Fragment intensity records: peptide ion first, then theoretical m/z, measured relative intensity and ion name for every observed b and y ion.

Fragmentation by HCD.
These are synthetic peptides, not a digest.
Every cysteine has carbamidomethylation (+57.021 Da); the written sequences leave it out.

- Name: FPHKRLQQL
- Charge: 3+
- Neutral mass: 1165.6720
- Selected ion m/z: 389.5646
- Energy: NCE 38
# Ion m/z	RelativeIntensity	Annotation
132.102	100.0	y1
245.128	50.9	b2
260.160	14.6	y2
388.219	24.4	y3
461.783	37.8	y7(2+)
657.404	24.0	y5
785.499	79.0	y6
907.526	15.3	b7
922.558	21.5	y7

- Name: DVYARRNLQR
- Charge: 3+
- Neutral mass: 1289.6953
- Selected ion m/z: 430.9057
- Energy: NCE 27
# Ion m/z	RelativeIntensity	Annotation
175.119	8.9	y1
215.103	6.3	b2
303.178	1.4	y2
343.706	3.0	y5(2+)
378.166	0.9	b3
381.206	4.0	b6(2+)
416.262	3.9	y3
438.228	3.2	b7(2+)
457.276	1.7	y7(2+)
530.305	100.0	y4
538.807	11.1	y8(2+)
558.799	10.7	b9(2+)

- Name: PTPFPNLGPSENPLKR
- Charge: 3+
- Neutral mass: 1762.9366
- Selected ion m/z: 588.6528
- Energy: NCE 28
# Ion m/z	RelativeIntensity	Annotation
175.119	3.3	y1
199.108	36.4	b2
257.179	0.8	y4(2+)
314.200	2.3	y5(2+)
443.229	2.5	b4
470.764	8.7	y8(2+)
499.275	8.0	y9(2+)
513.351	3.9	y4
555.817	3.2	y10(2+)
612.838	2.8	y11(2+)
627.394	3.6	y5
654.325	5.7	b6
661.365	91.8	y12(2+)
734.899	13.1	y13(2+)
756.436	1.3	y6
767.409	1.6	b7
783.425	100.0	y14(2+)
824.430	1.1	b8
833.949	9.2	y15(2+)
843.468	1.7	y7
940.521	8.3	y8
997.543	7.8	y9
1110.627	1.6	y10
1321.722	2.0	y12

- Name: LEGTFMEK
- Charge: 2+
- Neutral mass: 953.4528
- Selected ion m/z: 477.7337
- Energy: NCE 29
# Ion m/z	RelativeIntensity	Annotation
147.113	6.0	y1
243.134	27.8	b2
276.155	10.9	y2
300.155	1.8	b3
407.196	14.4	y3
554.264	9.6	y4
655.312	4.9	y5
712.333	100.0	y6
841.376	49.0	y7